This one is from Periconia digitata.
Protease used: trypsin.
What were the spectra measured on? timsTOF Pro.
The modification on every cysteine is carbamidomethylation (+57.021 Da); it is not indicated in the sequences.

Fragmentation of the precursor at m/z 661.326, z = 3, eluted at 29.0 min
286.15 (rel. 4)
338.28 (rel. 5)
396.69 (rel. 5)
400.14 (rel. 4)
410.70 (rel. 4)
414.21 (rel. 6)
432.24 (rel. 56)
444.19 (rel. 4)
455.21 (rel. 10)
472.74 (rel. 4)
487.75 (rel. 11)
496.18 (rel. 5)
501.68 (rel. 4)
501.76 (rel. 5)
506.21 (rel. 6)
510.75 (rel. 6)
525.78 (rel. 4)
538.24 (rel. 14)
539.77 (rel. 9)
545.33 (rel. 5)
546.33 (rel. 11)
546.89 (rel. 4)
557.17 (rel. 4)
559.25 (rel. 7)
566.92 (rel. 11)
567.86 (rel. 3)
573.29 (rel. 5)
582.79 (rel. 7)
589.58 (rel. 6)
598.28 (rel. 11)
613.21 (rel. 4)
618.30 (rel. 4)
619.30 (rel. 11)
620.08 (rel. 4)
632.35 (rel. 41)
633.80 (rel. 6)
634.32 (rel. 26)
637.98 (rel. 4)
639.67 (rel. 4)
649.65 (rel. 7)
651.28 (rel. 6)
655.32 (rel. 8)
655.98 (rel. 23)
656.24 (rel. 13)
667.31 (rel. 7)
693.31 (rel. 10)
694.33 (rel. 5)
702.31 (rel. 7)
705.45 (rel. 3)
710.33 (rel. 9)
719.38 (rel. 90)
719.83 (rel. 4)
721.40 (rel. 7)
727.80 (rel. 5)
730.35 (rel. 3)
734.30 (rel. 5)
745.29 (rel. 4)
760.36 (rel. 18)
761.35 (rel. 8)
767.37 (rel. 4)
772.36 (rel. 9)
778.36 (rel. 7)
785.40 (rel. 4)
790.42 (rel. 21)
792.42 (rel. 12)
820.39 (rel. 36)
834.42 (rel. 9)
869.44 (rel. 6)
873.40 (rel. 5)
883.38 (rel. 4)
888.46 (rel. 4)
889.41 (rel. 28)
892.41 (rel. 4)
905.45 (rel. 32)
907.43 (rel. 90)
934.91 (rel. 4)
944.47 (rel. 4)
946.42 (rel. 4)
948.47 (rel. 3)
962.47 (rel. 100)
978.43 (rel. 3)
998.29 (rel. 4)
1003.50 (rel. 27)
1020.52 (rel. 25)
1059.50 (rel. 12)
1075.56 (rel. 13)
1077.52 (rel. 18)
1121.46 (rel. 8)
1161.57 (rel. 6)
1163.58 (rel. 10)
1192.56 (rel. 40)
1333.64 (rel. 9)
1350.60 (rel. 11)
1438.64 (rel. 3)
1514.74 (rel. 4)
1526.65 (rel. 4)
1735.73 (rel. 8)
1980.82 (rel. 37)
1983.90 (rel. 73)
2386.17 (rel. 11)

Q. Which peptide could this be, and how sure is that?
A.
#1 KYENVWSIGDASSLPTSK (confident, 99%)

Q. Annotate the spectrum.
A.
y10 962.47
b7 907.43
y7 719.38
y4 432.24
y6 632.35
b10 1192.56
b6 820.39
y9 905.45
b7-H2O 889.41
b8-NH3 1003.50
b5 634.32
b8 1020.52
y8 790.42
b9 1077.52
y11 1075.56
b9-H2O 1059.50
b12 1350.60
b13-H2O 2+ 710.33
prec-H2O 3+ 655.32
b12-NH3 2+ 667.31
b8 2+ 510.75
y5 545.33
y12-NH3 2+ 573.29
b8-H2O 2+ 501.76
b6 2+ 410.70
y10-H2O 2+ 472.74
y10-H2O 944.47
b14-NH3 2+ 767.37

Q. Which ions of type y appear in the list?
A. y4, y5, y6, y7, y8, y9, y10 and y11.

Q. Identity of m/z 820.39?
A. Identity of m/z 820.39: b6 - the first 6 residues (KYENVW), charge 1+.

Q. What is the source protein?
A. FAD/NAD(P)-binding domain-containing protein (PDIGIT_LOCUS9932, A0A9W4UII8), residues 312 to 329.

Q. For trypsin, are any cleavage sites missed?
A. The number of missed sites is 1: after K1.